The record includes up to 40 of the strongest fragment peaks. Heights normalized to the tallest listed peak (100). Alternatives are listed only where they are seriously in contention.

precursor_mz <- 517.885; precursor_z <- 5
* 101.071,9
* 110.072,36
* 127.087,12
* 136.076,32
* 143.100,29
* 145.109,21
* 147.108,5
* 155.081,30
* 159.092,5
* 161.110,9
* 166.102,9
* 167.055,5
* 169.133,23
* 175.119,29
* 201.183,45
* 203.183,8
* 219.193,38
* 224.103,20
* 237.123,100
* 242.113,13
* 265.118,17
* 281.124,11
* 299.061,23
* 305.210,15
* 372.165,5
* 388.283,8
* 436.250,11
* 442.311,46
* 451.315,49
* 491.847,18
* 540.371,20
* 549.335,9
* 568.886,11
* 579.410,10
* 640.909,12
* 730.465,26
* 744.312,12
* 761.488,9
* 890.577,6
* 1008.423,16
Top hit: TYFSHWADLSPGSGPVK(itraq8)K(itraq8) [0.90]
Cleavages seen: 8 of 17
Protein: Hemoglobin subunit alpha (Q8JH84)
Species: Ctenopharyngodon idella
Fragment annotation:
* 101.071,9 "unassigned"
* 110.072,36 "imm H"
* 127.087,12 "internal PG-CO"
* 136.076,32 "imm Y"
* 143.100,29 "unassigned"
* 145.109,21 "unassigned"
* 147.108,5 "unassigned"
* 155.081,30 "internal PG"
* 159.092,5 "imm W"
* 161.110,9 "unassigned"
* 166.102,9 "unassigned"
* 167.055,5 "unassigned"
* 169.133,23 "unassigned"
* 175.119,29 "unassigned"
* 201.183,45 "unassigned"
* 203.183,8 "unassigned"
* 219.193,38 "unassigned"
* 224.103,20 "internal SPG-H2O"
* 237.123,100 "a2"
* 242.113,13 "internal SPG"
* 265.118,17 "b2"
* 281.124,11 "unassigned"
* 299.061,23 "unassigned"
* 305.210,15 "cleaved tag"
* 372.165,5 "internal FSH"
* 388.283,8 "unassigned"
* 436.250,11 "unassigned"
* 442.311,46 "y2++"
* 451.315,49 "y1"
* 491.847,18 "y3++"
* 540.371,20 "y4++"
* 549.335,9 "unassigned"
* 568.886,11 "y5++"
* 579.410,10 "unassigned"
* 640.909,12 "y7++"
* 730.465,26 "unassigned"
* 744.312,12 "unassigned"
* 761.488,9 "unassigned"
* 890.577,6 "unassigned"
* 1008.423,16 "b8"

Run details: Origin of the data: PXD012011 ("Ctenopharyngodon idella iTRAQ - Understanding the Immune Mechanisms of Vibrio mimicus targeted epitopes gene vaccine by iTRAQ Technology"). Species of origin: Ctenopharyngodon idella. Proteolytic enzyme: trypsin. MS instrument: Q Exactive.